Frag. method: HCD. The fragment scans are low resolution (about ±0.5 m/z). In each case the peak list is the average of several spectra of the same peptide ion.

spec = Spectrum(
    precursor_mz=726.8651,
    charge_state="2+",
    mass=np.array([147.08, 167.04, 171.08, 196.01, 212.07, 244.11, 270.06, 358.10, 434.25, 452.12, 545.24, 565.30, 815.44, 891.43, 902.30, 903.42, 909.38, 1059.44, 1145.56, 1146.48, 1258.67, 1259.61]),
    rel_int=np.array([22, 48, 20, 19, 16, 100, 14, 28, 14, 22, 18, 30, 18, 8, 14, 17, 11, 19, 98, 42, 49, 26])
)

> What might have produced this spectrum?
GHISGLTGGEWNPK
Estimated probability: 99%

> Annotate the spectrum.
147.08 (y1); 244.11 (y2); 358.10 (y3); 1145.56 (y11); 1258.67 (y12); 452.12 (b5); 565.30 (b6); 909.38 (b10); 434.25 (b5-H2O); 891.43 (b10-H2O); 167.04 (a2); 1146.48 (y11 isotope); 1259.61 (y12 isotope)

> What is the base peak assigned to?
The peak at m/z 244.11 is y2: the last 2 residues (PK), charge 1+.